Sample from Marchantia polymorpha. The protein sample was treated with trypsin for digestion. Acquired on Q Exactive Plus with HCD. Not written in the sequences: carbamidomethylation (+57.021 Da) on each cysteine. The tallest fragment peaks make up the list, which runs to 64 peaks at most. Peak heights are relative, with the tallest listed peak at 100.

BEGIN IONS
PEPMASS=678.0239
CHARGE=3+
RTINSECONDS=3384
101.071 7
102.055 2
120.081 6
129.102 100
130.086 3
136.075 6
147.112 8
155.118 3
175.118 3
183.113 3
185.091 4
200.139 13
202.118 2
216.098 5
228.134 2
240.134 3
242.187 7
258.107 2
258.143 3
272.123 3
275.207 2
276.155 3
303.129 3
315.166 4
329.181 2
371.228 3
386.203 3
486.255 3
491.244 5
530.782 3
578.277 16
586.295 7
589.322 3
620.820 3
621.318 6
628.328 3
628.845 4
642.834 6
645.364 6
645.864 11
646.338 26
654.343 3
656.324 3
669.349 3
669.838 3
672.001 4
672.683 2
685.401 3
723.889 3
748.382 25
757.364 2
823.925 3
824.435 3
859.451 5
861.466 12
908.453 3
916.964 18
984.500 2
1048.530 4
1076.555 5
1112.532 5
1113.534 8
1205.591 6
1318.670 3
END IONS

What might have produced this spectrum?
1. AKDAAEKLESQLAVSSQEK (prob. 99%)

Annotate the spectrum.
{"y1": 147.112, "y2": 276.155, "y4": 491.244, "y5": 578.277, "y7": 748.382, "y8": 861.466, "y10": 1076.555, "y11": 1205.591, "y12": 1318.670, "y13^2+": 723.889, "y15^2+": 823.925, "y16^2+": 859.451, "y17^2+": 916.964, "y18^3+": 654.343, "b2": 200.139, "b3": 315.166, "b4": 386.203, "b11^2+": 586.295, "y1-18": 129.102, "y1-17": 130.086, "y2-18": 258.143, "y9-18^2+": 486.255, "y17-17^2+": 908.453, "b2-17": 183.113, "b4-17^2+": 185.091, "b13-18^2+": 669.349, "int. DAA": 258.107, "int. AAE": 272.123, "int. SSQ": 303.129, "int. AEK": 329.181, "int. EKL": 371.228, "imm. Q": 101.071, "imm. E": 102.055}